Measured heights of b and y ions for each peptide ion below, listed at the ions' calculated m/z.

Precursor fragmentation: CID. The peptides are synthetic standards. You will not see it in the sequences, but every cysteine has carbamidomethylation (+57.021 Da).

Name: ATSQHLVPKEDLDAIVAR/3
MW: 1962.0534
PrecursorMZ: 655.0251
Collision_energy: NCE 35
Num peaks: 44
246.16 2 y2
260.12 1 b3
263.12 1 b5^2+
265.18 1 y5^2+
319.67 1 b6^2+
345.22 8 y3
369.20 2 b7^2+
379.23 2 y7^2+
388.18 1 b4
417.73 1 b8^2+
458.31 13 y4
481.77 2 b9^2+
501.27 2 y9^2+
525.24 9 b5
529.35 25 y5
546.30 10 b10^2+
565.31 13 y10^2+
603.81 12 b11^2+
613.84 100 y11^2+
638.33 24 b6
644.37 46 y6
660.35 1 b12^2+
663.37 15 y12^2+
717.86 13 b13^2+
737.39 59 b7
753.38 6 b14^2+
757.46 20 y7
788.45 23 y14^2+
809.93 5 b15^2+
834.45 4 b8
852.48 9 y15^2+
859.46 10 b16^2+
872.48 23 y8
894.98 3 b17^2+
895.99 19 y16^2+
946.52 2 y17^2+
962.54 3 b9
1001.53 18 y9
1091.58 1 b10
1129.62 1 y10
1206.61 1 b11
1226.67 5 y11
1325.74 1 y12
1438.83 1 y13

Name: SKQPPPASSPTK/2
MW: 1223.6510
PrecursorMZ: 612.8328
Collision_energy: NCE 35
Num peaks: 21
216.13 8 b2
318.18 1 b6^2+
344.19 27 y7^2+
344.19 27 b3
345.21 5 y3
392.71 13 y8^2+
397.21 1 b8^2+
432.25 2 y4
441.24 4 y9^2+
441.25 4 b4
505.27 7 y10^2+
519.28 4 y5
539.78 4 b11^2+
569.32 7 y11^2+
687.37 6 y7
706.39 1 b7
784.42 10 y8
793.42 1 b8
881.47 100 y9
1009.53 13 y10
1078.55 2 b11

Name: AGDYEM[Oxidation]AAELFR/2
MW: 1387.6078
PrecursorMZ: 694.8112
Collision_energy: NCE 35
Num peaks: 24
244.09 9 b3
322.19 63 y2
407.16 9 b4
427.22 4 y7^2+
435.27 84 y3
491.74 7 y8^2+
536.20 23 b5
564.31 100 y4
573.27 32 y9^2+
630.78 10 y10^2+
635.35 85 y5
659.29 12 y11^2+
683.23 21 b6
706.39 76 y6
754.27 31 b7
825.31 41 b8
853.42 93 y7
954.35 43 b9
982.47 68 y8
1067.44 43 b10
1145.53 9 y9
1214.50 21 b11
1260.56 2 y10
1317.58 1 y11

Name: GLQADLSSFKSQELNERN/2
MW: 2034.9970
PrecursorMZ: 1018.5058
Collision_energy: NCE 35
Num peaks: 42
289.16 1 y2
299.17 1 b3
370.21 3 b4
418.20 5 y3
485.24 7 b5
524.28 1 b10^2+
532.25 13 y4
559.28 1 y9^2+
598.32 8 b6
632.82 2 y10^2+
645.33 25 y5
676.33 3 y11^2+
685.35 6 b7
696.34 1 b13^2+
719.85 4 y12^2+
772.38 3 b8
774.37 21 y6
776.39 46 y13^2+
809.91 1 b15^2+
833.91 11 y14^2+
869.42 17 y15^2+
874.43 2 b16^2+
902.43 26 y7
919.45 8 b9
933.45 15 y16^2+
952.48 20 b17^2+
989.46 100 y8
1047.55 3 b10
1117.56 42 y9
1134.58 11 b11
1262.64 9 b12
1264.63 29 y10
1351.66 41 y11
1391.68 13 b13
1438.69 55 y12
1504.76 8 b14
1551.78 21 y13
1618.81 4 b15
1666.80 11 y14
1737.84 5 y15
1747.85 6 b16
1865.90 1 y16

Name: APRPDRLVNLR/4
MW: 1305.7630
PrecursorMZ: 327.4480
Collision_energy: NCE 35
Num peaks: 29
144.61 1 y2^2+
163.10 1 b3^2+
169.10 1 b2
175.12 1 y1
201.63 1 y3^2+
211.63 1 b4^2+
231.80 1 b6^3+
251.16 1 y4^2+
257.50 1 y6^3+
269.14 1 b5^2+
269.49 1 b7^3+
288.20 1 y2
295.85 1 y7^3+
302.52 1 b8^3+
340.53 1 b9^3+
347.19 1 b6^2+
380.23 6 y9^3+
385.75 1 y6^2+
402.25 1 y3
403.74 1 b7^2+
412.58 100 y10^3+
422.25 1 b4
443.27 1 y7^2+
453.27 1 b8^2+
491.79 1 y8^2+
501.31 1 y4
510.29 1 b9^2+
537.28 1 b5
614.40 1 y5

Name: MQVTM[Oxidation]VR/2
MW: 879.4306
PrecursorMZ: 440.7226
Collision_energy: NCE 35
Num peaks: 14
175.12 5 y1
260.11 49 b2
261.64 1 y4^2+
274.19 5 y2
311.17 1 y5^2+
359.17 21 b3
375.20 31 y6^2+
421.22 3 y3
460.22 1 b4
522.27 36 y4
607.26 2 b5
621.34 100 y5
706.33 4 b6
749.40 12 y6

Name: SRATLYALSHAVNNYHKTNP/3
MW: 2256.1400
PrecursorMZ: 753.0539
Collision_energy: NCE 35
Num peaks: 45
230.11 2 y2
230.13 2 y4^2+
244.14 2 b2
331.16 3 y3
382.21 1 b7^2+
437.21 3 y7^2+
459.26 14 y4
494.24 2 y8^2+
529.31 13 b5
543.77 5 y9^2+
550.80 39 b10^2+
579.29 20 y10^2+
586.31 100 b11^2+
596.32 11 y5
635.85 49 b12^2+
647.82 6 y11^2+
691.33 11 y12^2+
692.37 40 b6
692.87 40 b13^2+
747.88 1 y13^2+
759.38 1 y6
763.41 9 b7
783.39 6 y14^2+
831.42 23 b15^2+
864.93 12 y15^2+
873.42 13 y7
876.49 18 b8
899.95 86 b16^2+
921.47 1 y16^2+
963.53 64 b9
964.00 64 b17^2+
987.46 21 y8
1007.51 12 y18^2+
1014.52 21 b18^2+
1071.55 34 b19^2+
1085.56 4 y19^2+
1086.53 17 y9
1100.58 9 b10
1157.57 14 y10
1171.62 1 b11
1270.69 7 b12
1294.63 2 y11
1381.66 2 y12
1384.73 1 b13
1661.84 1 b15

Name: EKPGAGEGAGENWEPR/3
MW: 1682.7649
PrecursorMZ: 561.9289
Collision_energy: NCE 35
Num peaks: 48
175.12 4 y1
178.10 1 b3^2+
201.11 1 y3^2+
242.13 1 b5^2+
258.14 4 b2
270.64 1 b6^2+
272.17 99 y2
294.15 10 y4^2+
335.16 2 b7^2+
351.17 26 y5^2+
355.20 1 b3
363.67 1 b8^2+
399.19 3 b9^2+
401.21 67 y3
412.22 9 b4
415.69 4 y6^2+
427.70 3 b10^2+
444.20 16 y7^2+
479.72 5 y8^2+
483.26 21 b5
492.23 14 b11^2+
508.23 17 y9^2+
540.28 19 b6
549.25 13 b12^2+
572.75 1 y10^2+
587.29 75 y4
601.27 5 y11^2+
636.78 2 y12^2+
642.29 16 b13^2+
665.29 1 y13^2+
669.32 9 b7
701.34 74 y5
706.81 52 b14^2+
713.82 100 y14^2+
726.34 24 b8
755.33 2 b15^2+
777.87 4 y15^2+
797.38 12 b9
830.38 9 y6
854.40 5 b10
887.40 25 y7
958.44 1 y8
983.44 9 b11
1015.46 3 y9
1097.49 3 b12
1144.50 1 y10
1201.52 1 y11
1283.57 1 b13